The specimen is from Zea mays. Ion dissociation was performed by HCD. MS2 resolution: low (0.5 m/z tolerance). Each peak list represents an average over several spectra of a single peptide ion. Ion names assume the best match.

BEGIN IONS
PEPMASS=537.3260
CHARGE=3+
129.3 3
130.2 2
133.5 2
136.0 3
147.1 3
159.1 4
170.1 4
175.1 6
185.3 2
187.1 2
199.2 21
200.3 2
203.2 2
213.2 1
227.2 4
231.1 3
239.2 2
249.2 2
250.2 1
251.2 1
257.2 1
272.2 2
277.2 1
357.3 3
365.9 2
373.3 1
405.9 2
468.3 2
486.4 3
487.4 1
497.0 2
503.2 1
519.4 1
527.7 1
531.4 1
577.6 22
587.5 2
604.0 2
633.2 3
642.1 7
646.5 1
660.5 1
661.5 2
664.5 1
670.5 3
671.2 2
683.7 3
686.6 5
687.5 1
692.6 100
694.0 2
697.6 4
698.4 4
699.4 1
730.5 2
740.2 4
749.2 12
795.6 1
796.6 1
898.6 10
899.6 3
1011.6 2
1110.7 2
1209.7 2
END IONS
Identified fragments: 175.1 is y1+, 199.2 is a2+, 227.2 is b2+, 486.4 is y4+, 487.4 is y4+ isotope, 577.6 is y10++, 642.1 is y11++, 686.6 is y6+, 687.5 is y6+ isotope, 692.6 is y12++, 749.2 is y13++, 898.6 is y8+, 899.6 is y8+ isotope
First choice: LITEVRPDVTLVVR (0.99)
Calculated mass: 1608.9563 Da; Order not shown by the fragments: V5-R6, P7-D8, V9-T10, L11-V13